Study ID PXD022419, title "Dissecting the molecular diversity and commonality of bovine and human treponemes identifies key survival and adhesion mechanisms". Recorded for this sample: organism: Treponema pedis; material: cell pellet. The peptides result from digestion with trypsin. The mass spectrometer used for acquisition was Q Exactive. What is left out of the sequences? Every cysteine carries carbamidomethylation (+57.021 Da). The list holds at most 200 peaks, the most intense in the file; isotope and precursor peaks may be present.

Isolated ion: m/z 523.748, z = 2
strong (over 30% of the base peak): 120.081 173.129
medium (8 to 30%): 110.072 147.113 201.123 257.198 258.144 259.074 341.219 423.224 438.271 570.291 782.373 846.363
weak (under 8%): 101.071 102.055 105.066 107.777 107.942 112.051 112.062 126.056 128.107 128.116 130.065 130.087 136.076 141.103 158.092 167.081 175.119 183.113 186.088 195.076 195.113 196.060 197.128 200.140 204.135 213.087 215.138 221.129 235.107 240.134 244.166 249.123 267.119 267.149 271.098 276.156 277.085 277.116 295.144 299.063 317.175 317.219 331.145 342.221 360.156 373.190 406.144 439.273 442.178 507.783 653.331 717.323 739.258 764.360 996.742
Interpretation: SIEM[Oxidation]FFEK
Certainty: 0.99
Cleavages seen: 6 of 7
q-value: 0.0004
From protein: Uncharacterized protein (TPE_2369, S6A1Q5)
Residues: 145-152
Neutral mass: 1045.481 Da
Order not fixed by the main ion series: S1-I2
Fragment assignments:
147.113: y1
276.156: y2
423.224: y3
570.291: y4
717.323: y5
846.363: y6
201.123: b2
130.087: y1-NH3
258.144: y2-H2O
653.331: y5-CH4SO
782.373: y6-CH4SO
183.113: b2-H2O
173.129: a2
249.123: internal FE-CO
259.074: internal EM[Oxidation]-H2O
267.149: internal FF-CO
277.085: internal EM[Oxidation]
277.116: internal FE
295.144: internal FF
442.178: internal M[Oxidation]FF
102.055: immonium E
120.081: immonium F